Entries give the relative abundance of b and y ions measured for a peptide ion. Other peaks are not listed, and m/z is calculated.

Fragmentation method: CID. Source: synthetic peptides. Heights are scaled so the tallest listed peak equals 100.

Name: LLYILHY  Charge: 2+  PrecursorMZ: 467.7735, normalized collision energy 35
{182.081, 3} y1
{227.175, 33} b2
{319.140, 2} y2
{354.689, 3} y5^2
{377.237, 1} b6^2
{390.239, 7} b3
{432.224, 7} y3
{503.323, 3} b4
{545.308, 10} y4
{616.407, 1} b5
{708.372, 100} y5
{753.466, 4} b6
{821.456, 3} y6

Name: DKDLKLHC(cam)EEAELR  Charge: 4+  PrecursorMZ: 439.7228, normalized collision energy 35
{244.129, 4} b2
{288.203, 8} y2
{359.156, 27} b3
{380.522, 3} b9^3
{417.246, 8} y3
{423.536, 11} b10^3
{425.743, 3} b7^2
{447.215, 2} b11^3
{453.703, 3} y7^2
{466.578, 100} y11^3
{488.283, 6} y4
{490.229, 5} b12^3
{570.279, 2} b9^2
{578.774, 5} y9^2
{617.325, 3} y5
{634.801, 4} b10^2
{670.319, 3} b11^2

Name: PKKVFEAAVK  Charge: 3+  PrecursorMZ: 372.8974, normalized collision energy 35
{147.113, 21} y1
{226.155, 12} b2
{227.163, 15} b4^2
{246.181, 9} y2
{300.697, 29} b5^2
{317.218, 18} y3
{332.687, 21} y6^2
{354.250, 29} b3
{365.218, 47} b6^2
{388.255, 50} y4
{400.737, 21} b7^2
{436.255, 53} b8^2
{446.269, 44} y8^2
{453.318, 12} b4
{485.790, 100} b9^2
{510.316, 94} y9^2
{517.298, 32} y5
{600.387, 6} b5
{664.366, 18} y6
{729.429, 6} b6
{763.435, 12} y7
{800.466, 6} b7
{871.504, 12} b8
{891.530, 6} y8

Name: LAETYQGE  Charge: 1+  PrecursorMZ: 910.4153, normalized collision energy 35
{314.171, 3} b3
{333.140, 11} y3
{415.219, 6} b4
{496.204, 19} y4
{578.282, 46} b5
{597.251, 25} y5
{706.341, 100} b6
{726.294, 24} y6
{763.362, 39} b7
{797.331, 7} y7

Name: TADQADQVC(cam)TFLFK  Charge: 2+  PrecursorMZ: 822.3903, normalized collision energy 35
{288.119, 12} b3
{294.181, 59} y2
{407.265, 66} y3
{416.178, 22} b4
{457.744, 2} y7^2
{487.215, 32} b5
{521.773, 7} y8^2
{554.334, 49} y4
{579.287, 7} y9^2
{602.242, 22} b6
{614.805, 10} y10^2
{655.381, 56} y5
{678.834, 32} y11^2
{730.300, 32} b7
{736.348, 51} y12^2
{771.867, 22} y13^2
{815.412, 85} y6
{829.369, 10} b8
{914.480, 80} y7
{989.399, 32} b9
{1042.539, 49} y8
{1090.447, 22} b10
{1157.566, 100} y9
{1228.603, 59} y10
{1237.515, 41} b11
{1350.599, 78} b12
{1356.662, 7} y11
{1471.689, 5} y12
{1497.668, 27} b13

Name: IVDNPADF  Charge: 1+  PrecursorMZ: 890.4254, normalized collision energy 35
{281.113, 2} y2
{442.230, 17} b4
{449.203, 60} y4
{539.282, 4} b5
{563.246, 10} y5
{610.320, 16} b6
{678.273, 7} y6
{725.346, 100} b7
{777.341, 2} y7

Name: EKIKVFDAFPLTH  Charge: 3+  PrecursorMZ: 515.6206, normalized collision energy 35
{156.077, 4} y1
{234.134, 23} y4^2
{257.124, 5} y2
{258.145, 1} b2
{307.668, 10} y5^2
{343.187, 2} y6^2
{370.208, 7} y3
{371.229, 5} b3
{373.234, 2} b6^2
{400.701, 4} y7^2
{430.747, 4} b7^2
{466.266, 8} b8^2
{467.261, 100} y4
{474.235, 5} y8^2
{499.324, 8} b4
{539.800, 4} b9^2
{587.816, 6} y10^2
{588.327, 6} b10^2
{598.392, 1} b5
{614.330, 13} y5
{644.869, 22} b11^2
{685.367, 10} y6
{695.392, 6} b12^2
{708.406, 5} y12^2
{745.461, 2} b6
{800.394, 6} y7
{931.525, 3} b8
{947.462, 2} y8
{1078.593, 2} b9

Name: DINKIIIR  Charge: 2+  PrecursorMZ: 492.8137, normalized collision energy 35
{175.119, 10} y1
{229.118, 14} b2
{288.203, 12} y2
{321.737, 5} y5^2
{343.161, 9} b3
{349.216, 1} b6^2
{378.758, 72} y6^2
{401.287, 60} y3
{405.758, 2} b7^2
{435.300, 42} y7^2
{471.256, 9} b4
{514.371, 100} y4
{584.340, 17} b5
{642.466, 37} y5
{697.424, 6} b6
{756.509, 45} y6
{810.508, 6} b7

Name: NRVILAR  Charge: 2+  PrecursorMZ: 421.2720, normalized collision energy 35
{175.119, 59} y1
{236.666, 11} y4^2
{246.156, 15} y2
{271.151, 26} b2
{359.240, 30} y3
{364.250, 22} y6^2
{370.220, 15} b3
{472.324, 63} y4
{483.304, 33} b4
{571.393, 100} y5
{596.388, 56} b5
{667.425, 85} b6

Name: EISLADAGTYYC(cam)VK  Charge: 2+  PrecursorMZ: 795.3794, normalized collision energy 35
{246.181, 2} y2
{330.166, 3} b3
{406.212, 23} y3
{443.250, 3} b4
{445.707, 1} y7^2
{514.287, 12} b5
{538.740, 3} y9^2
{569.275, 56} y4
{574.258, 4} y10^2
{629.314, 14} b6
{630.800, 9} y11^2
{674.316, 28} y12^2
{700.351, 22} b7
{730.858, 6} y13^2
{732.339, 36} y5
{757.373, 15} b8
{833.386, 29} y6
{858.420, 14} b9
{890.408, 100} y7
{961.445, 44} y8
{1021.484, 13} b10
{1076.472, 88} y9
{1147.509, 57} y10
{1184.547, 10} b11
{1260.593, 11} y11
{1344.578, 3} b12
{1347.625, 16} y12
{1443.646, 14} b13
{1460.709, 2} y13

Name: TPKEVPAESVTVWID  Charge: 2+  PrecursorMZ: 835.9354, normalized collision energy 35
{247.129, 2} y2
{327.203, 1} b3
{433.208, 30} y3
{456.245, 3} b4
{470.243, 1} b9^2
{519.777, 2} b10^2
{532.277, 4} y4
{555.314, 51} b5
{570.301, 6} b11^2
{619.835, 15} b12^2
{633.324, 9} y5
{652.366, 4} b6
{712.875, 78} b13^2
{723.404, 9} b7
{732.393, 4} y6
{736.885, 3} y13^2
{769.417, 86} b14^2
{785.412, 2} y14^2
{819.425, 13} y7
{852.446, 19} b8
{939.478, 6} b9
{948.467, 2} y8
{1019.504, 2} y9
{1038.547, 22} b10
{1116.557, 27} y10
{1139.594, 12} b11
{1215.626, 2} y11
{1238.663, 100} b12
{1424.742, 8} b13

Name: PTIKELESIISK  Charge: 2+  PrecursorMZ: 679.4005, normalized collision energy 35
{199.108, 4} b2
{234.145, 27} y2
{312.192, 8} b3
{347.229, 22} y3
{440.287, 16} b4
{460.313, 8} y4
{506.290, 6} b9^2
{523.808, 18} y9^2
{547.345, 47} y5
{562.832, 4} b10^2
{569.329, 14} b5
{580.350, 41} y10^2
{606.348, 6} b11^2
{630.874, 31} y11^2
{682.413, 2} b6
{789.472, 53} y7
{811.456, 29} b7
{898.488, 10} b8
{918.514, 100} y8
{1011.572, 27} b9
{1046.609, 53} y9
{1124.656, 35} b10
{1159.693, 20} y10
{1211.688, 10} b11
{1260.741, 4} y11

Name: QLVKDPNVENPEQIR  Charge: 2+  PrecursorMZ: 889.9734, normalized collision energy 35
{341.218, 4} b3
{549.781, 8} y9^2
{584.340, 8} b5
{642.357, 17} y5
{719.868, 21} y12^2
{756.400, 21} y6
{769.402, 17} y13^2
{825.944, 21} y14^2
{1195.607, 100} y10
{1310.634, 29} y11
{1438.729, 8} y12

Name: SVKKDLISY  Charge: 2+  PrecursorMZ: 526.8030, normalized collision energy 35
{182.081, 27} y1
{187.108, 10} b2
{269.113, 82} y2
{315.203, 1} b3
{369.705, 2} y6^2
{382.197, 4} y3
{392.750, 7} b7^2
{433.753, 52} y7^2
{436.266, 19} b8^2
{443.298, 4} b4
{483.287, 7} y8^2
{495.281, 8} y4
{558.325, 6} b5
{610.308, 1} y5
{671.409, 14} b6
{738.403, 20} y6
{784.493, 100} b7
{866.498, 37} y7
{871.525, 11} b8